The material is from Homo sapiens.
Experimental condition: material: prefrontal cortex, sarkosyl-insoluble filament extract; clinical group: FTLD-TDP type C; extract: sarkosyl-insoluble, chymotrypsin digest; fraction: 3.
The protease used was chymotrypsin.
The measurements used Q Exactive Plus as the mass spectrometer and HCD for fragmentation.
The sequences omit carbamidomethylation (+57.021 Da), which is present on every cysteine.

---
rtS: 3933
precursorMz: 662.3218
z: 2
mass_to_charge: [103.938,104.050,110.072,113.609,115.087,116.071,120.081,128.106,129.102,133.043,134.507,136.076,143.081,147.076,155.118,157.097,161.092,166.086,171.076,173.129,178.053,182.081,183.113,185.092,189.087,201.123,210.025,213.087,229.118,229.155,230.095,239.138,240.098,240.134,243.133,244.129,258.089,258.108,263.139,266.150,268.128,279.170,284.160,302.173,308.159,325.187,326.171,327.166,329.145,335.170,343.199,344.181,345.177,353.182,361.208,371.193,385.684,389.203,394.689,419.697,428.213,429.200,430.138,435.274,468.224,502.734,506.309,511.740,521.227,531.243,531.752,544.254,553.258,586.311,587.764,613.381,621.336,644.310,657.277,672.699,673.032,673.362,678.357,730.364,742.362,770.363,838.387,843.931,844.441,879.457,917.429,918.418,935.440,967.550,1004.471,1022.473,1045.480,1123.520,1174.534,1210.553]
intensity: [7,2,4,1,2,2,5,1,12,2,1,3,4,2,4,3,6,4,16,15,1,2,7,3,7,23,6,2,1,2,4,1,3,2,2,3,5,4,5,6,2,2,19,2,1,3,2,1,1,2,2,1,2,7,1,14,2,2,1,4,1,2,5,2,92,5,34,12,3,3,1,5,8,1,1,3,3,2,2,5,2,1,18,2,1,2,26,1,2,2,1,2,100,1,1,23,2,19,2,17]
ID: ISTSPCGDARIF (99%)
PTMs: only the fixed ones
Calculated mass: 1322.6289 Da
Error: +0.1 ppm
Intensity explained: 77%
Backbone bonds with an ion: 11 of 11
From protein: Double-stranded RNA-specific editase 1 (ADARB1, P78563)
Order not shown by the fragments: none
Ion assignments: y1 = 166.086, y2 = 279.170, y3 = 435.274, y4 = 506.309, y5 = 621.336, y6 = 678.357, y7 = 838.387, y7(2+) = 419.697, y8 = 935.440, y8(2+) = 468.224, y9 = 1022.473, y9(2+) = 511.740, y10 = 1123.520, y11 = 1210.553, b2 = 201.123, b3 = 302.173, b4 = 389.203, b10 = 1045.480, y8-H2O = 917.429, y8-NH3 = 918.418, y9-H2O = 1004.471, y9-H2O(2+) = 502.734, y10-H2O(2+) = 553.258, b2-H2O = 183.113, b3-H2O = 284.160, b4-H2O = 371.193, a2 = 173.129, a4 = 361.208, int. SP-CO = 157.097, int. ST-CO = 161.092, int. ST-H2O = 171.076, int. SP = 185.092, int. ST = 189.087, int. PC-CO = 230.095, int. PC = 258.089, int. PCGD = 430.138, int. PCGDAR = 657.277, immonium F = 120.081, immonium C(cam) = 133.043